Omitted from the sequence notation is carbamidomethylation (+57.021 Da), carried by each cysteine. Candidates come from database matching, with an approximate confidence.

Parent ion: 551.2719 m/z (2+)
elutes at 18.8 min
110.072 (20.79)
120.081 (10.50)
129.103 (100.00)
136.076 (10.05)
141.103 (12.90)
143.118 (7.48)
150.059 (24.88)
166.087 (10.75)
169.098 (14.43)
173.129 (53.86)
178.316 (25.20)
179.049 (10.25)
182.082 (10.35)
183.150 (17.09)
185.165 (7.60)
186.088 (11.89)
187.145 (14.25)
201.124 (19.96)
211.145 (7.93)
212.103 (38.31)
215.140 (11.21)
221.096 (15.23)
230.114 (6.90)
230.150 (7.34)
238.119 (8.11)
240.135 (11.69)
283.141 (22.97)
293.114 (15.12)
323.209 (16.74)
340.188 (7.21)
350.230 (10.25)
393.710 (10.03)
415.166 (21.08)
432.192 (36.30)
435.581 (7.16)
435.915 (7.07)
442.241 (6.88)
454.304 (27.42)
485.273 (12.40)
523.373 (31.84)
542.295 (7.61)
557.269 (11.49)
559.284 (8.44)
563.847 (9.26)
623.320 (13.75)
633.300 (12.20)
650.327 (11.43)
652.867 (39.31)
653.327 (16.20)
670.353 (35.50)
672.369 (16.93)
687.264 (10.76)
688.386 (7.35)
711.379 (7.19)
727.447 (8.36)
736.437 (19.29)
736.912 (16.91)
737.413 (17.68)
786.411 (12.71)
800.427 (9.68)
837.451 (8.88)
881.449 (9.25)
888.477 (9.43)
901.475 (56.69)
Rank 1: ANKQDLPNAM 99%
Modifications: none | Molecular formula: C45H76N14O16S | Calculated mass: 1100.5284 Da | Precursor error: +0.7 ppm | Matched intensity: 17% | Specificity: one end was not made by the enzyme | Order not fixed by the main ion series: A1-N2, K3-Q4, P7-N8
Peak annotations: y1 (150.059) | b2 (186.088) | y2 (221.096) | y4-NH3 (415.166) | y4 (432.192) | b4 (442.241) | b5 (557.269) | b6-NH3 (653.327) | b6 (670.353) | b8 (881.449)

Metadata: Organism(s): Homo sapiens. Enzyme used for proteolysis: chymotrypsin. Precursor fragmentation: HCD.